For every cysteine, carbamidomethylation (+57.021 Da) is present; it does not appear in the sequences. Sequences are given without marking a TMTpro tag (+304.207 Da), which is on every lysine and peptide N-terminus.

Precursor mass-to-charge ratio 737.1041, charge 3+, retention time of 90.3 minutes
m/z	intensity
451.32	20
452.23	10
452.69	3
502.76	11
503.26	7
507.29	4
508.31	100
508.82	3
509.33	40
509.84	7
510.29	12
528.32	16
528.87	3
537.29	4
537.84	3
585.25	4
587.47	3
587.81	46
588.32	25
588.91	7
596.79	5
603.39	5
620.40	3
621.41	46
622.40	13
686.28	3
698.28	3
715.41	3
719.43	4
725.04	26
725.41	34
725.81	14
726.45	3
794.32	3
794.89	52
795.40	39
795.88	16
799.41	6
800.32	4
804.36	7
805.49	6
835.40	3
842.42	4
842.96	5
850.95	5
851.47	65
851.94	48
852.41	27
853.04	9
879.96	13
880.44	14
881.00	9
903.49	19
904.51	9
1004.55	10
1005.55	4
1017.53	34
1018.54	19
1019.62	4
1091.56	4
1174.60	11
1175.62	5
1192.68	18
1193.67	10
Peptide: EVTVAVTSTPN(deam)AILGK
Estimated confidence: 95%
Alternatives: none
PTMs: deamidation on N11 | Chemical formula: C86[13C]14H171N19[15N]4O31 | Calculated mass: 2208.2862 Da | Precursor mass error: +1.9 ppm | Bonds covered: 8 of 15 | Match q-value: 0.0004 | From protein: Protein-glutamine gamma-glutamyltransferase 4 (TGM4, A0A5F8AHV0) | Protein positions: 100-115 | Precursor neutral mass: 2208.290 Da
Annotated peaks: y1 451.32; b7++ 502.76; y2 508.31; b8-H2O++ 537.29; b9-H2O++ 587.81; b9++ 596.79; y3 621.41; y3 iso1 622.40; b4-H2O 715.41; b13++ 794.89; b5 804.36; b14-H2O++ 842.42; b14++ 851.47; b6 903.49; b6 iso1 904.51; b7 1004.55; b7 iso1 1005.55; y7 1017.53; y7 iso1 1018.54; b8 1091.56; b9-H2O 1174.60; b9-H2O iso1 1175.62; b9 1192.68; b9 iso1 1193.67

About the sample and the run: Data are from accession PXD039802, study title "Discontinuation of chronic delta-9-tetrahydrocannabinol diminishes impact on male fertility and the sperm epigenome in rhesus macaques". Source species: Macaca mulatta. The sample: run type: fraction series; material: seminal fluid; mixed conditions: pre-THC, moderate THC, heavy THC and post-discontinuation samples plus pooled reference. The enzyme used for digestion was trypsin. The instrument used was Orbitrap Fusion. Fragments were measured at unit resolution, so match them within 0.5 m/z.